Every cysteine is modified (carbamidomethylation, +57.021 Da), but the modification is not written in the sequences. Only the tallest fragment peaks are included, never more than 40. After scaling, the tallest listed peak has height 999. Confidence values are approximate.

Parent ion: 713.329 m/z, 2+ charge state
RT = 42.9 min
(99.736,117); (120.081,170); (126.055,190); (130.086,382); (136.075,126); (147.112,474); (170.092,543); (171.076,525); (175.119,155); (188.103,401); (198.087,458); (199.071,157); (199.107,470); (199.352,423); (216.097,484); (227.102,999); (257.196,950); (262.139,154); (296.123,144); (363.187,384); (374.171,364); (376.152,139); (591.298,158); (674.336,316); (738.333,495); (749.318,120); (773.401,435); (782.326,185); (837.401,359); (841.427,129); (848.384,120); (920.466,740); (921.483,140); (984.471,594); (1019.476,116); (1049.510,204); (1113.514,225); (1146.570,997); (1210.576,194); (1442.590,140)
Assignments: 147.11 y1 +K, 262.14 y2 +D, 363.19 y3 +T, 591.30 y5 +EV, 738.33 y6 +M(+15.99), 837.40 y7 +V, 984.47 y8 +F, 1113.51 y9 +E, 1210.58 y10 +P, 216.10 b2 +QS, 130.09 y1-NH3, 674.34 y6-CH4SO, 773.40 y7-CH4SO, 920.47 y8-CH4SO, 1049.51 y9-CH4SO, 1146.57 y10-CH4SO, 198.09 b2-H2O, 199.07 b2-NH3, 296.12 b3-NH3, 188.10 a2, 374.17 internal-PEF, 376.15 internal-VM(+15.99)E, 749.32 internal-PEFVM(+15.99)E, 120.08 imm. F
First choice: QSPEFVM(+15.99)EVTDK, near certain, 99%
Chemical formula: C61H96N14O23S
Share of listed intensity explained: 62%
From protein: UTP--glucose-1-phosphate uridylyltransferase (A0A3Q0KM39)
Position in protein: 280-291
Residues the ladder does not order: Q1-S2, E8-V9

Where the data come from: In terms of species, the sample is from Schistosoma mansoni. Experimental condition: material: esophageal fragment of adult worm; time: adult, 45 days after mouse infection. The digesting enzyme was trypsin. Instrument of acquisition: Q Exactive HF.